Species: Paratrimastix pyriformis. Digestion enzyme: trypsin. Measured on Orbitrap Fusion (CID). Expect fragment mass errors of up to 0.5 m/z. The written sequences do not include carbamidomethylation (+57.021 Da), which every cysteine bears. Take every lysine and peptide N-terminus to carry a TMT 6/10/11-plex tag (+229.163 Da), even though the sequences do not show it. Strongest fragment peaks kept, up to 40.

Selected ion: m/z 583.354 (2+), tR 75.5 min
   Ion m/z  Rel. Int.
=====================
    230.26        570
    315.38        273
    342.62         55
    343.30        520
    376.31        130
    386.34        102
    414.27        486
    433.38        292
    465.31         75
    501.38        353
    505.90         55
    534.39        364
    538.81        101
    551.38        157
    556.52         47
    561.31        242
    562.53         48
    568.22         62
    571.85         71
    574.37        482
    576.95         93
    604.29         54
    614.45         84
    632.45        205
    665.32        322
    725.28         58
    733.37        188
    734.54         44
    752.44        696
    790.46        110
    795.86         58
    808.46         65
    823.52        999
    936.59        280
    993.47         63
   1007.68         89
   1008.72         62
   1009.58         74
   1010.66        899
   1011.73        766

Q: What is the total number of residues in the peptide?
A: 7 amino acid residues.

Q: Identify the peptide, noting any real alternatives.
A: LASMGTK (good)

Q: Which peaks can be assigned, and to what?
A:
* 315.38 = a1+
* 343.30 = b1+
* 376.31 = y1+
* 386.34 = a2+
* 414.27 = b2+
* 501.38 = b3+
* 534.39 = y3+
* 574.37 = prec-H2O++
* 614.45 = b4-H2O+
* 632.45 = b4+
* 665.32 = y4+
* 752.44 = y5+
* 790.46 = b6+
* 823.52 = y6+

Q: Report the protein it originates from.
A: Oxidoreductase (PAPYR_10855, A0ABQ8U529), residues 51 to 57.

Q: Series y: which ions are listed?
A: y1, y3, y4, y5 and y6.